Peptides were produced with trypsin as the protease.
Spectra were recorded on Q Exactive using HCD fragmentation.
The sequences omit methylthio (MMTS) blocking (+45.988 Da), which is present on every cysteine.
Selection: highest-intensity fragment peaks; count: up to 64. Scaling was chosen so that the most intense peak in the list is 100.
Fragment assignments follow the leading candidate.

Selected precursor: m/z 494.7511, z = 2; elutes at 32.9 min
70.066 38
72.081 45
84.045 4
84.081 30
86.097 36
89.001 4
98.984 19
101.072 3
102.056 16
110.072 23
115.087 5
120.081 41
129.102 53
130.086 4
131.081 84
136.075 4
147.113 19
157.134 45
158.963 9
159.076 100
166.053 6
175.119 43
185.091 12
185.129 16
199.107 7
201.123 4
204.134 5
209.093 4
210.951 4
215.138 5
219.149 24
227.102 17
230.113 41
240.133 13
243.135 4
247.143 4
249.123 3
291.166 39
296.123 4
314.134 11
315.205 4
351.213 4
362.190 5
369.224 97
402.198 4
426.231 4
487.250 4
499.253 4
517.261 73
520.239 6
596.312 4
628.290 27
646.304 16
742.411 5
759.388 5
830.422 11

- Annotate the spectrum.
  147.11 [y1 +K], 204.13 [y2 +G], 291.17 [y3 +S], 517.26 [y5 +PE], 646.30 [y6 +E], 759.39 [y7 +I], 830.42 [y8 +A], 159.08 [b2 +SA], 230.11 [b3 +A], 129.10 [y1-H2O], 130.09 [y1-NH3], 402.20 [y4-H2O], 499.25 [y5-H2O], 628.29 [y6-H2O], 131.08 [a2], 157.13 [AI-CO internal], 185.13 [AI internal], 199.11 [EP-CO internal], 209.09 [EP-H2O internal], 215.14 [IE-CO internal], 227.10 [EP internal], 243.14 [IE internal], 296.12 [PES-H2O internal], 314.13 [PES internal], 70.07 [Imm-P], 84.05 [Imm-E-H2O], 84.08 [Imm-K-NH3], 86.10 [Imm-L/I], 102.06 [Imm-E]

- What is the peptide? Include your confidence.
  SAAIEPESGK
Confidence: 0.99
Alternative assignments: nothing close

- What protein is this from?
  Splicing regulatory glutamine/lysine-rich protein 1 (SREK1, Q8WXA9), residues 174 to 183.

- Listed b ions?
  b2 and b3.